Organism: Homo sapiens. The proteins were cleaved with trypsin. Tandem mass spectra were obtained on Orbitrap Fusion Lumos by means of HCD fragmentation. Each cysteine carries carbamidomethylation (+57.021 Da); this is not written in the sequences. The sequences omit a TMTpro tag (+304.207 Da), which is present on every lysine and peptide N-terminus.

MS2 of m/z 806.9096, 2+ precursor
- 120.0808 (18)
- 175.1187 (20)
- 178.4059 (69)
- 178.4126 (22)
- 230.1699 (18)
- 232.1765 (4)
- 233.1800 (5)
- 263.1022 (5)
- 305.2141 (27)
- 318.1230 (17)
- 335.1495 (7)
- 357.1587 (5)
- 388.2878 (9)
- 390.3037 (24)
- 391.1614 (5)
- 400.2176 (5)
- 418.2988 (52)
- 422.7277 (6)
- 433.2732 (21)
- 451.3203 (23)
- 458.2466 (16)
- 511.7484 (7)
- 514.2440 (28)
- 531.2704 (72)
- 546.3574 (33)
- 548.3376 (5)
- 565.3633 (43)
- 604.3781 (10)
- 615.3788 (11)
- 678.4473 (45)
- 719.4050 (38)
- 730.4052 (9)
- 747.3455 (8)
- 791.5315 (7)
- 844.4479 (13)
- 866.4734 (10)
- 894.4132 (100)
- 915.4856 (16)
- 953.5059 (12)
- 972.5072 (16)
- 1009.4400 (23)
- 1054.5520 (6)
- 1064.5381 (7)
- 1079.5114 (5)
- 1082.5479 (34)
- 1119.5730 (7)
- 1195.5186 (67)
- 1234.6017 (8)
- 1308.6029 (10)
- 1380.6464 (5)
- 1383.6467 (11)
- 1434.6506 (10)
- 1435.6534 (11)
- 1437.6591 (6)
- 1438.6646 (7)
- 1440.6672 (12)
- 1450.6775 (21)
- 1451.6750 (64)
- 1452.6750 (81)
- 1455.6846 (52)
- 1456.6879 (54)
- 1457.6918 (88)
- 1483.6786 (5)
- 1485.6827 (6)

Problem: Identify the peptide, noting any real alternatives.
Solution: IWDFSEPVCR
Probability: 0.99
Other contenders: n/a

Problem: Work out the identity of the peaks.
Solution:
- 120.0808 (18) imm. F
- 175.1187 (20) y1
- 178.4059 (69) ?
- 178.4126 (22) ?
- 230.1699 (18) ?
- 232.1765 (4) ?
- 233.1800 (5) ?
- 263.1022 (5) ?
- 305.2141 (27) cleaved tag
- 318.1230 (17) y2-NH3
- 335.1495 (7) y2
- 357.1587 (5) PVC internal
- 388.2878 (9) ?
- 390.3037 (24) a1
- 391.1614 (5) ?
- 400.2176 (5) ?
- 418.2988 (52) b1
- 422.7277 (6) ?
- 433.2732 (21) ?
- 451.3203 (23) ?
- 458.2466 (16) ?
- 511.7484 (7) ?
- 514.2440 (28) y4-NH3
- 531.2704 (72) y4
- 546.3574 (33) ?
- 548.3376 (5) ?
- 565.3633 (43) ?
- 604.3781 (10) b2
- 615.3788 (11) ?
- 678.4473 (45) ?
- 719.4050 (38) b3
- 730.4052 (9) ?
- 747.3455 (8) y6
- 791.5315 (7) ?
- 844.4479 (13) ?
- 866.4734 (10) b4
- 894.4132 (100) y7
- 915.4856 (16) ?
- 953.5059 (12) b5
- 972.5072 (16) ?
- 1009.4400 (23) y8
- 1054.5520 (6) a6
- 1064.5381 (7) b6-H2O
- 1079.5114 (5) ?
- 1082.5479 (34) b6
- 1119.5730 (7) ?
- 1195.5186 (67) y9
- 1234.6017 (8) ?
- 1308.6029 (10) ?
- 1380.6464 (5) ?
- 1383.6467 (11) ?
- 1434.6506 (10) ?
- 1435.6534 (11) ?
- 1437.6591 (6) ?
- 1438.6646 (7) ?
- 1440.6672 (12) ?
- 1450.6775 (21) ?
- 1451.6750 (64) ?
- 1452.6750 (81) ?
- 1455.6846 (52) ?
- 1456.6879 (54) ?
- 1457.6918 (88) ?
- 1483.6786 (5) ?
- 1485.6827 (6) ?

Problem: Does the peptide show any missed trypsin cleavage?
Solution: No site was missed.

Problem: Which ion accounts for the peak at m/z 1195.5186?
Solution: The peak at m/z 1195.5186 belongs to y9, i.e. the last 9 residues (WDFSEPVCR), charge 1+.